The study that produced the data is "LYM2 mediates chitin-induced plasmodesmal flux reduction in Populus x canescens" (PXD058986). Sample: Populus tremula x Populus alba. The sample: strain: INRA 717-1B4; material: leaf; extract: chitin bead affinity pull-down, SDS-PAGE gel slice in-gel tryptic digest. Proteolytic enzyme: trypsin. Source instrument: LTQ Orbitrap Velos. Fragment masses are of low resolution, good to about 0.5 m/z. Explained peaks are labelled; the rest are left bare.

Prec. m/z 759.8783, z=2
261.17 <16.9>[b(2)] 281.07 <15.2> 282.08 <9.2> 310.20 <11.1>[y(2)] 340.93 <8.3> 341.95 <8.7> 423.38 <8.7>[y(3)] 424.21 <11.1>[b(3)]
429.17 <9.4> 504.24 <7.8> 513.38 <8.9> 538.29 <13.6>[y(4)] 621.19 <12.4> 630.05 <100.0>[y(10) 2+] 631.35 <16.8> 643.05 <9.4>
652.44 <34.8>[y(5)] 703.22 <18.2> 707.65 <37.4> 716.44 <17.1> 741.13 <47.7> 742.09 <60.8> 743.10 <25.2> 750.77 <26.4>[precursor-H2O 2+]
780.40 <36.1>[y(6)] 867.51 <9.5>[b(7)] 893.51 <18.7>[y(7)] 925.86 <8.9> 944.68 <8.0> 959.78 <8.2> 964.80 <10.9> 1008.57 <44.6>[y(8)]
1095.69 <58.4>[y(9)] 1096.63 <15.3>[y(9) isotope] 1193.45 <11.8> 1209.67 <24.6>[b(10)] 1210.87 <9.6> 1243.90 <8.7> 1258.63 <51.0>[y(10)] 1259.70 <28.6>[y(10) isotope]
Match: LFYSDLQNDIYK
Confidence: confident, 99%
Other possibilities: nothing close
Modified residues: none; Chemical formula: C71H103N15O22; Monoisotopic mass: 1517.7402 Da; Bonds covered: 9 of 11; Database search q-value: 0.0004; Residues whose order the peaks leave open: L1-F2, Y11-K12